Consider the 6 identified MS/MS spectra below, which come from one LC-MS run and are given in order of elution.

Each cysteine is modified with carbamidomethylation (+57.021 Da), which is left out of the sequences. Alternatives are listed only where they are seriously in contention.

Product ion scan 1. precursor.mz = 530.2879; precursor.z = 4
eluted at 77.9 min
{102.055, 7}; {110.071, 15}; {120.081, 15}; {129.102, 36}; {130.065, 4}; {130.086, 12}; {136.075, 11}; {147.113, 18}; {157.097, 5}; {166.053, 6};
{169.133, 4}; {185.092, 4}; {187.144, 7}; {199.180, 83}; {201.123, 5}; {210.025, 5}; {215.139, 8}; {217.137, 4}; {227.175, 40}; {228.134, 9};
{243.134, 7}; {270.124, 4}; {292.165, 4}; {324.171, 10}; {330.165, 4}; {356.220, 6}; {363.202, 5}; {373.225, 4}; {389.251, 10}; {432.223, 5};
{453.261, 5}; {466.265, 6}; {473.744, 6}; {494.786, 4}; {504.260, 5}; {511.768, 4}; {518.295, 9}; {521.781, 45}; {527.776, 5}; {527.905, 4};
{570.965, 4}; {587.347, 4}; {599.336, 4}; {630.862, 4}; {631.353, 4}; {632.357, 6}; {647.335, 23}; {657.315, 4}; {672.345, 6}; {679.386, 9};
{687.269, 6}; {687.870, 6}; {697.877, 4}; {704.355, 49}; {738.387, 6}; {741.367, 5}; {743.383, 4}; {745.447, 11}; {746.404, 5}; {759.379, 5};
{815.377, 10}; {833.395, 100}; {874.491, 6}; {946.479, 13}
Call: ATHPPPASPSSLVKVPSSATGK selected as M+2, 0.90
Modifications: none
Molecular formula: C93H154N26O30
Theoretical neutral mass: 2115.1324 Da
Matched intensity: 23%
Peaks accounted for: 147.113 [y1]; 647.335 [y7]; 324.171 [y7 2+]; 746.404 [y8]; 874.491 [y9]; 587.347 [y12 2+]; 630.862 [y13 2+]; 679.386 [y14 2+]; 453.261 [y14 3+]; 504.260 [b5]; 672.345 [b7]; 759.379 [b8]; 129.102 [y1-H2O]; 130.086 [y1-NH3]; 741.367 [b8-H2O]; 110.071 [imm(H)]

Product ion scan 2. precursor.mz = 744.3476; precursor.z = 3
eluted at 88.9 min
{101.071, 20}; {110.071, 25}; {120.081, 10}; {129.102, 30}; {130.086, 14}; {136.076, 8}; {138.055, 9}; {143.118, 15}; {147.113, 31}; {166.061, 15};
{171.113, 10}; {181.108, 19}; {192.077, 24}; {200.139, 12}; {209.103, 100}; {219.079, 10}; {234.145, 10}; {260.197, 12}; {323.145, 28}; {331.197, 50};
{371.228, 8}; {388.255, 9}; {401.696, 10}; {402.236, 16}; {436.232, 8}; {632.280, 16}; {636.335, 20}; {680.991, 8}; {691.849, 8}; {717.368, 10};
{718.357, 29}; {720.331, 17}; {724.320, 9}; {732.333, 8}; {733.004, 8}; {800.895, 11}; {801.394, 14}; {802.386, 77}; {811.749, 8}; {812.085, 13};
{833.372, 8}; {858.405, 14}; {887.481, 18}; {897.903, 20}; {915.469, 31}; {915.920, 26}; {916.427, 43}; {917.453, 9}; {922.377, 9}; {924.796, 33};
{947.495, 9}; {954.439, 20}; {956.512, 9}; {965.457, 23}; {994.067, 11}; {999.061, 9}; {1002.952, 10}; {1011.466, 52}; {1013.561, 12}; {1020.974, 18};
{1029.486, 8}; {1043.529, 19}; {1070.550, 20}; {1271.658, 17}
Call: AHNIEDDSRMNPEFADQIK selected as M+1, 0.99
Modifications: none
Molecular formula: C93H144N28O34S
Theoretical neutral mass: 2229.0120 Da
Matched intensity: 41%
Peaks accounted for: 147.113 [y1]; 260.197 [y2]; 388.255 [y3]; 947.495 [y8]; 718.357 [y12 2+]; 833.372 [y14 2+]; 897.903 [y15 2+]; 954.439 [y16 2+]; 1011.466 [y17 2+]; 720.331 [y18 3+]; 209.103 [b2]; 323.145 [b3]; 436.232 [b4]; 129.102 [y1-H2O]; 130.086 [y1-NH3]; 371.228 [y3-NH3]; 1043.529 [y9-H2O]; 1002.952 [y17-NH3 2+]; 181.108 [a2]; 101.071 [imm(Q)]; 110.071 [imm(H)]; 120.081 [imm(F)]

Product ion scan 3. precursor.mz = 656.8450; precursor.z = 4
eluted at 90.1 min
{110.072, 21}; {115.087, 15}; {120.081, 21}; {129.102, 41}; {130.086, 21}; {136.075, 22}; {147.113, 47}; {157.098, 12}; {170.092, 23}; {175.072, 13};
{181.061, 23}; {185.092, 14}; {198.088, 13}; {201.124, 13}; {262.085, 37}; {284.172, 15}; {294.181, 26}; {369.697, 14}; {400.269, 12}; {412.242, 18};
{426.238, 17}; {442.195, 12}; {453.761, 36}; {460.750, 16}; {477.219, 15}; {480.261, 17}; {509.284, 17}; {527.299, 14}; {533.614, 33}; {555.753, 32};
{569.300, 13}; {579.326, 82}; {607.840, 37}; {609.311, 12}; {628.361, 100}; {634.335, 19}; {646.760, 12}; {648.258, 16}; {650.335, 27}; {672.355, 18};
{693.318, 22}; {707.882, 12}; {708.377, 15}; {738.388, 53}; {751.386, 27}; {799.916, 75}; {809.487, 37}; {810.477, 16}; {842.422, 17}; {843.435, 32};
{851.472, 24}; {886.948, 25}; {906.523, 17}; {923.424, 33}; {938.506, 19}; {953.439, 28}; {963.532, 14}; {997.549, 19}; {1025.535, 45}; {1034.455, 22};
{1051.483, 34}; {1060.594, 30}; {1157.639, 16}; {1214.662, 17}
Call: AADRLPNLSSPSAEGPPGPPSGPAPRK selected as M+1, 0.99
Modifications: none
Molecular formula: C113H183N35O37
Theoretical neutral mass: 2622.3514 Da
Matched intensity: 55%
Peaks accounted for: 147.113 [y1]; 400.269 [y3]; 906.523 [y9]; 453.761 [y9 2+]; 963.532 [y10]; 1060.594 [y11]; 1157.639 [y12]; 579.326 [y12 2+]; 1214.662 [y13]; 607.840 [y13 2+]; 672.355 [y14 2+]; 707.882 [y15 2+]; 751.386 [y16 2+]; 799.916 [y17 2+]; 533.614 [y17 3+]; 843.435 [y18 2+]; 886.948 [y19 2+]; 527.299 [b5]; 738.388 [b7]; 369.697 [b7 2+]; 851.472 [b8]; 426.238 [b8 2+]; 938.506 [b9]; 1025.535 [b10]; 129.102 [y1-H2O]; 130.086 [y1-NH3]; 509.284 [b5-H2O]; 460.750 [b9-H2O 2+]; 115.087 [a2]; 157.098 [int. SP-CO]; 175.072 [int. SS]; 185.092 [int. SP]; 201.124 [int. LS]; 442.195 [int. PSAEG]

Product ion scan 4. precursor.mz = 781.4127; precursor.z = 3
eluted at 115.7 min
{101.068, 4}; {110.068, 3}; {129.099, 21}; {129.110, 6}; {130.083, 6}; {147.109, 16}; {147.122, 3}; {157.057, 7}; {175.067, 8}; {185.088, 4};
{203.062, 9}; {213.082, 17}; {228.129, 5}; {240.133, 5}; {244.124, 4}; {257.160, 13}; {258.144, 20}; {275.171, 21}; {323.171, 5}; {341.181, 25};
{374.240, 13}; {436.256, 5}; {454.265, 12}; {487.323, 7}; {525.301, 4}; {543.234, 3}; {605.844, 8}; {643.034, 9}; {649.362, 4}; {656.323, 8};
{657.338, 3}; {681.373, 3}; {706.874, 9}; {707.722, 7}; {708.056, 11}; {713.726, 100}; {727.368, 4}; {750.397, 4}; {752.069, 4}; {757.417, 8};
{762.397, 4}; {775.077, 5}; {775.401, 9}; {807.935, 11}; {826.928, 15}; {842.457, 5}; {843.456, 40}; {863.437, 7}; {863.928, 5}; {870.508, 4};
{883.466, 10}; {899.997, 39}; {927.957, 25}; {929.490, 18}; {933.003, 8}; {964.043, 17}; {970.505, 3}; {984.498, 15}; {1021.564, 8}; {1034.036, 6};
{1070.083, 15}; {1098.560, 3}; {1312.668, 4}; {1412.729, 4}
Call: SDPDKLATVRITDSPEEIVQK selected as M+1, 0.99
Modifications: none
Molecular formula: C100H169N27O37
Theoretical neutral mass: 2340.2173 Da
Matched intensity: 68%
Peaks accounted for: 275.171 [y2]; 374.240 [y3]; 487.323 [y4]; 842.457 [y7]; 929.490 [y8]; 757.417 [y13 2+]; 807.935 [y14 2+]; 843.456 [y15 2+]; 899.997 [y16 2+]; 964.043 [y17 2+]; 1021.564 [y18 2+]; 681.373 [y18 3+]; 1070.083 [y19 2+]; 713.726 [y19 3+]; 752.069 [y20 3+]; 543.234 [b5]; 656.323 [b6]; 727.368 [b7]; 649.362 [b12 2+]; 1412.729 [b13]; 706.874 [b13 2+]; 750.397 [b14 2+]; 863.437 [b16 2+]; 927.957 [b17 2+]; 984.498 [b18 2+]; 1034.036 [b19 2+]; 257.160 [y2-H2O]; 258.144 [y2-NH3]; 775.077 [parent-H2O 3+]; 775.401 [parent-NH3 3+]; 341.181 [int. PDK]; 454.265 [int. PDKL]; 525.301 [int. PDKLA]

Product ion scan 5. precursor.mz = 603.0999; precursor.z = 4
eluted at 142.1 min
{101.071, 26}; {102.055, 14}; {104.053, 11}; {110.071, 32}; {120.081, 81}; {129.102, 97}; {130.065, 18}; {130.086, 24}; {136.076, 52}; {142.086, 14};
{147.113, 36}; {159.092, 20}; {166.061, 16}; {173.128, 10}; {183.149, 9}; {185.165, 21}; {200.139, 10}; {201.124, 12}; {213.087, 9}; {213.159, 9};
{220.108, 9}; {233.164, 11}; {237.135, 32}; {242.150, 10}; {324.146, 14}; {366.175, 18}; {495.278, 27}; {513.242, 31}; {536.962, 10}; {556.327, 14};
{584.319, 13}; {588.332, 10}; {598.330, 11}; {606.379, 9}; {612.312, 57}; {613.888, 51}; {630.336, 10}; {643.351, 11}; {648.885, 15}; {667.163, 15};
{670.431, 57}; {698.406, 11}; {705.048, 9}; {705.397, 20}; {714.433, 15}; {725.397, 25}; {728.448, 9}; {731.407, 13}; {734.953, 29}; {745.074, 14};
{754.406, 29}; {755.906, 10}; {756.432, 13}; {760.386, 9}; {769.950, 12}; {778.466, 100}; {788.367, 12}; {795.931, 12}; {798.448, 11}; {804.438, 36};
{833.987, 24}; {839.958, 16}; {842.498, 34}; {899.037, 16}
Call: VHEFVLQSELGVRLLQGRSIK selected as M+1, 0.99
Modifications: none
Molecular formula: C108H182N32O30
Theoretical neutral mass: 2407.3700 Da
Matched intensity: 62%
Peaks accounted for: 147.113 [y1]; 613.888 [y11 2+]; 670.431 [y12 2+]; 734.953 [y13 2+]; 778.466 [y14 2+]; 842.498 [y15 2+]; 899.037 [y16 2+]; 237.135 [b2]; 366.175 [b3]; 513.242 [b4]; 612.312 [b5]; 725.397 [b6]; 129.102 [y1-H2O]; 130.086 [y1-NH3]; 769.950 [y14-NH3 2+]; 833.987 [y15-NH3 2+]; 795.931 [b14-NH3 2+]; 584.319 [a5]; 173.128 [int. SI-CO]; 185.165 [int. VL-CO]; 201.124 [int. SI]; 213.159 [int. VL]; 242.150 [int. LQ]; 101.071 [imm(Q)]; 102.055 [imm(E)]; 110.071 [imm(H)]; 120.081 [imm(F)]

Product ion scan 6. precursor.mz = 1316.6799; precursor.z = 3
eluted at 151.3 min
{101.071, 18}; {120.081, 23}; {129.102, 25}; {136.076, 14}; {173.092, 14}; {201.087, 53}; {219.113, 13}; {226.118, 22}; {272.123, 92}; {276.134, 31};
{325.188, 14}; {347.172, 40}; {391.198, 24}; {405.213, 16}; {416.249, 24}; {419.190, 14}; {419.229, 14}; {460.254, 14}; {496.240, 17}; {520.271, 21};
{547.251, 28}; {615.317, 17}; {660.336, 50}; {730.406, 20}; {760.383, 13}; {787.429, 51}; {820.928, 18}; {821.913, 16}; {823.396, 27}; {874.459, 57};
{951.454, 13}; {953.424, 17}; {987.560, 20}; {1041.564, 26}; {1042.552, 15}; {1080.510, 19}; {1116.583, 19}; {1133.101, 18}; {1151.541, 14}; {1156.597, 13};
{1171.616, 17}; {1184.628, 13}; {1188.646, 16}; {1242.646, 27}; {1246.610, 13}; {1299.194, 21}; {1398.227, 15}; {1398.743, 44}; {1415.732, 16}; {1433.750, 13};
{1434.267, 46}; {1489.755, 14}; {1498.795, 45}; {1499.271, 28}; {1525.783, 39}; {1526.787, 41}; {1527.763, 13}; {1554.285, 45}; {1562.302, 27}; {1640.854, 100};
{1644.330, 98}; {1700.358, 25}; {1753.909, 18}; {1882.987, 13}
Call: AEAFQLYQEAAQLDMLLEKLPQVAEEISGPLTSANK selected as M+2, 0.85; or AEAFQLYQEAAQ[+0.9840]LDMLLEKLPQVAEEISGPLTSANK selected as M+1, 0.10
A deamidated peptide is hard to tell from a heavier isotope of the unmodified one.
Modifications: none
Molecular formula: C175H281N43O58S
Theoretical neutral mass: 3945.0081 Da
Matched intensity: 66%
Peaks accounted for (top candidate): 419.229 [y4]; 520.271 [y5]; 730.406 [y7]; 787.429 [y8]; 874.459 [y9]; 987.560 [y10]; 1116.583 [y11]; 1415.732 [y14]; 1640.854 [y16]; 820.928 [y16 2+]; 1753.909 [y17]; 1184.628 [y22 2+]; 1398.227 [y26 2+]; 1433.750 [y27 2+]; 1562.302 [y29 2+]; 1700.358 [y31 2+]; 201.087 [b2]; 272.123 [b3]; 419.190 [b4]; 547.251 [b5]; 660.336 [b6]; 823.396 [b7]; 951.454 [b8]; 1080.510 [b9]; 1151.541 [b10]; 129.102 [y1-H2O]; 1525.783 [y15-H2O]; 1526.787 [y15-NH3]; 1489.755 [y28-NH3 2+]; 1527.763 [b27-H2O 2+]; 173.092 [a2]; 391.198 [a4]; 219.113 [int. AF]; 226.118 [int. PQ]; 276.134 [int. FQ]; 325.188 [int. PQV]; 347.172 [int. AFQ]; 405.213 [int. QLY]; 460.254 [int. AFQL]; 101.071 [imm(Q)]; 120.081 [imm(F)]; 136.076 [imm(Y)]

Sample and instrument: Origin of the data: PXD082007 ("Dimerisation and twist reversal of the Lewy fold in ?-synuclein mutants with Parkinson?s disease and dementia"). organism=Homo sapiens. The peptides result from digestion with trypsin. Which fragmentation method? HCD.